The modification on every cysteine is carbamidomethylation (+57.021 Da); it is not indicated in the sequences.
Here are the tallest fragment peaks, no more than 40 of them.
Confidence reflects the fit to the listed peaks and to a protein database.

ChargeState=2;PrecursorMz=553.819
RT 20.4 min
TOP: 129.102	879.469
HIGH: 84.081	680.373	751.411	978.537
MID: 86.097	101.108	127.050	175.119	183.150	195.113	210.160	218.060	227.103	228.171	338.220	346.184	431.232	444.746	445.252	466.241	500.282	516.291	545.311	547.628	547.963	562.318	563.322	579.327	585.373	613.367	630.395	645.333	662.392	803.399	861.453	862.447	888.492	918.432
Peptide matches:
1. KVQATLGAYR (prob. 99%)
Mods: none
Chemical formula: C49H83N15O14
Monoisotopic mass: 1105.6244 Da
Intensity explained: 52%
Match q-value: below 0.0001
Taxon: Frankia alni
Order taken from the database: G7-Y9
Interpreted peaks: 175.119 = y1 +R, 466.241 = y4 +GAY, 579.327 = y5 +L, 680.373 = y6 +T, 751.411 = y7 +A, 879.469 = y8 +Q, 978.537 = y9 +V, 228.171 = b2 +KV, 861.453 = y8-H2O, 862.447 = y8-NH3, 431.232 = y8-H2O++, 210.160 = b2-H2O, 338.220 = b3-H2O, 101.108 = a1, 545.311 = prec-NH3++, 84.081 = Imm-K-NH3, 86.097 = Imm-L/I
Looks chimeric with: RIETLKDGTEAVGNR [z=3] - 346.184 = y3, 445.252 = y4, 500.282 = b4, 516.291 = y5, 613.367 = b5, 645.333 = y6, 803.399 = y8, 918.432 = y9

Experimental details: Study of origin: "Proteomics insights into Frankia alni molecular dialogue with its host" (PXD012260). organism=Frankia alni ACN14a. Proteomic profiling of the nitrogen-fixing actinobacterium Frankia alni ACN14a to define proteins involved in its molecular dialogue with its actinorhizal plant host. Sample details: strain: ACN14a. Protein cleavage by trypsin. The peptides were measured on Q Exactive.